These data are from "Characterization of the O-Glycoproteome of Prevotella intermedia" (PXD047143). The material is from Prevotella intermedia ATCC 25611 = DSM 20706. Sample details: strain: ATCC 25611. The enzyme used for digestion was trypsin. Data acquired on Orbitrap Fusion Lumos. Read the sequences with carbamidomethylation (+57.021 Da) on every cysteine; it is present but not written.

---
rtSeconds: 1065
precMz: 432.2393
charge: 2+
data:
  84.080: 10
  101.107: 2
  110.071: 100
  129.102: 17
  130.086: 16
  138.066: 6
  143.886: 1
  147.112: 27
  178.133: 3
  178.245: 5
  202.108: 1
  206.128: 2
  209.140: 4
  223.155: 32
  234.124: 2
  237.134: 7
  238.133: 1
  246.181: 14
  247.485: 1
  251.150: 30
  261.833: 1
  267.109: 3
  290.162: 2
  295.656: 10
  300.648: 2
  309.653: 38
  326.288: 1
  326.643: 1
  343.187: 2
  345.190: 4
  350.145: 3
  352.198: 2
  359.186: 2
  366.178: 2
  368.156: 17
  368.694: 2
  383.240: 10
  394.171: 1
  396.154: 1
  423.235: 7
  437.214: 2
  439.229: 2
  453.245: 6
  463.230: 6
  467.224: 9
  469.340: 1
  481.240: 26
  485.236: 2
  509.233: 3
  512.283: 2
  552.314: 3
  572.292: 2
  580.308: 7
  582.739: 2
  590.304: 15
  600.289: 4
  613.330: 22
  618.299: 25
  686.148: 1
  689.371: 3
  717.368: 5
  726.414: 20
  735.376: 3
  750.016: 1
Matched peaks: 84.08 is immonium K-NH3; 101.11 is immonium K; 110.07 is immonium H; 129.10 is y1-H2O; 130.09 is y1-NH3; 147.11 is y1; 209.14 is internal-HV-CO; 223.16 is a2; 237.13 is internal-HV; 246.18 is y2; 251.15 is b2; 267.11 is internal-EH; 300.65 is b5-H2O 2+; 309.65 is b5 2+; 350.15 is internal-TEH-H2O; 352.20 is b3; 359.19 is b6 2+; 366.18 is internal-EHV; 368.16 is internal-TEH; 383.24 is y3; 423.24 is prec-H2O 2+; 453.25 is a4; 463.23 is b4-H2O; 467.22 is internal-TEHV; 481.24 is b4; 512.28 is y4; 590.30 is a5; 600.29 is b5-H2O; 613.33 is y5; 618.30 is b5; 689.37 is a6; 717.37 is b6; 726.41 is y6
Rank 1: HLTEHVK (99%)
Modifications: none | Molecular formula: C38H62N12O11 | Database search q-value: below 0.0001 | From protein: Small ribosomal subunit protein uS15 (rpsO, A0A0T7ANA3) | Location: 40-46 | Taxon: Prevotella intermedia | Measured neutral mass: 862.464 Da | Residues whose order the peaks leave open: none